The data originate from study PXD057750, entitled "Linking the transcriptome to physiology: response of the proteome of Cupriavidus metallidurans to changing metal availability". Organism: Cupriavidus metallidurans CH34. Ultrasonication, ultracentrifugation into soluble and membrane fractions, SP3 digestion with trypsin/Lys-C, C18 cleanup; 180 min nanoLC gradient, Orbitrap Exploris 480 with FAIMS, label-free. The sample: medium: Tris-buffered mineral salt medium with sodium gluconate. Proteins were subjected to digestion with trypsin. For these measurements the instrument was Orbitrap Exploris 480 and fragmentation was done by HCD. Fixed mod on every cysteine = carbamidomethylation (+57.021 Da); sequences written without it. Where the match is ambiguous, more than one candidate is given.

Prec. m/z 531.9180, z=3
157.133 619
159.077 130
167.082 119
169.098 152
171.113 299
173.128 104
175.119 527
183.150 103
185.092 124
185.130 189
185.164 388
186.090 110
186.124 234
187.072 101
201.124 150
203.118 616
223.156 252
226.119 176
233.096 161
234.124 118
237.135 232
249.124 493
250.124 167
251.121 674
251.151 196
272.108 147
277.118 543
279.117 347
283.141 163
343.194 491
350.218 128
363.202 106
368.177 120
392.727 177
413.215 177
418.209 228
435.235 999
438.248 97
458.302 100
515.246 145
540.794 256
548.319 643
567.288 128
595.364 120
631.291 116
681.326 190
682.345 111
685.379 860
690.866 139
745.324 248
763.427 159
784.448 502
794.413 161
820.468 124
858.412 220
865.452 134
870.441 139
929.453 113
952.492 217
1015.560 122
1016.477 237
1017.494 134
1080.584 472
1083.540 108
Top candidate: GLFEMSALNAM(ox)HEK
Certainty: 90%
Mods: oxidation on M11 | Monoisotopic mass: 1592.7327 Da | Precursor mass error: -0.3 ppm | Cleavages seen: 7 of 13 | Protein match: D,D-heptose 1,7-bisphosphate phosphatase (gmhB, Q1LR95) | Measured neutral mass: 1592.732 Da | Order not shown by the fragments: G1-L2, F3-M5, A10-M11, H12-K14
What each peak is:
m/z 171.113: b2
m/z 745.324: y6
m/z 1016.477: y9
m/z 858.412: y7
m/z 681.326: y6-CH4SO
m/z 413.215: y3
m/z 794.413: y7-CH4SO
m/z 865.452: y8-CH4SO
m/z 567.288: y5-CH4SO
m/z 631.291: y5
m/z 929.453: y8